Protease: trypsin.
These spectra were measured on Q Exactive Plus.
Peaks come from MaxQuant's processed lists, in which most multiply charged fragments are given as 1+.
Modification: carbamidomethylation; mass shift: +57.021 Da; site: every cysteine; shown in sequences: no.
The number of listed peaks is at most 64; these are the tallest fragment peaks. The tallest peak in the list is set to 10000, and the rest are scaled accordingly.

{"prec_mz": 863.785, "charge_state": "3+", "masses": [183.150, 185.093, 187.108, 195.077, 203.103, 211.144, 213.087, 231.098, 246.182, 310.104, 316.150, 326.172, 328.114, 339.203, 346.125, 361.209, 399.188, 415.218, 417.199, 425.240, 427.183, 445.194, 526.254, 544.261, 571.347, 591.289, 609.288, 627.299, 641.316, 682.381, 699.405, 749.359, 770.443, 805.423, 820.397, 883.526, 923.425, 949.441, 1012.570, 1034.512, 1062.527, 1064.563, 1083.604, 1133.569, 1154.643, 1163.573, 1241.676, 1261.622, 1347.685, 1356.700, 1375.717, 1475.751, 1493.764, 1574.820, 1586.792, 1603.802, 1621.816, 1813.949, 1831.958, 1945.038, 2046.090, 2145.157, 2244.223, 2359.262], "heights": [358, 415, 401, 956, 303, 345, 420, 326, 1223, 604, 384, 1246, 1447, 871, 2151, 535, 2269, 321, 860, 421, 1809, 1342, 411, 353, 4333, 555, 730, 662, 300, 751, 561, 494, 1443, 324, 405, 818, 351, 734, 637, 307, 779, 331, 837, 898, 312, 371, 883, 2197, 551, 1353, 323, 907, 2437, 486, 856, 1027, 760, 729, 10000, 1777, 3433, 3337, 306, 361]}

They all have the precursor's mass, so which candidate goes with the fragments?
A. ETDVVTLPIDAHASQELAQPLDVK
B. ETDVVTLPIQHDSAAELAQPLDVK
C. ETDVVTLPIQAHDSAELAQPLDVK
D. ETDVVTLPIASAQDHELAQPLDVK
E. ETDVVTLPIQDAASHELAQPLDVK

Answer: B

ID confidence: near certain, 99%
Fragment assignments:
1831.958  y(17)
571.347  y(5)
2046.090  y(19)
2145.157  y(20)
1493.764  y(14)
346.125  b(3)
427.183  b(4)-H2O
1945.038  y(18)
328.114  b(3)-H2O
770.443  y(7)
1356.700  y(13)
445.194  b(4)
326.172  int. PLD
246.182  y(2)
1603.802  y(15)-H2O
1475.751  y(14)-H2O
1241.676  y(12)
339.203  int. PIQ
417.199  a(4)
1083.604  y(10)
883.526  y(8)
1621.816  y(15)
682.381  y(6)-NH3
1813.949  y(17)-H2O
627.299  b(6)-H2O
1012.570  y(9)
699.405  y(6)
591.289  int. PIQHD
361.209  y(3)
425.240  int. PLDV
213.087  b(2)-H2O
526.254  b(5)-H2O
316.150  int. TDV
1163.573  b(22)-H2O 2+
2359.262  y(22)
183.150  int. LP-CO
544.261  b(5)
211.144  int. LP
1064.563  y(20)-NH3 2+
231.098  b(2)
415.218  int. TDVV
1154.643  y(11)
2244.223  y(21)
203.103  a(2)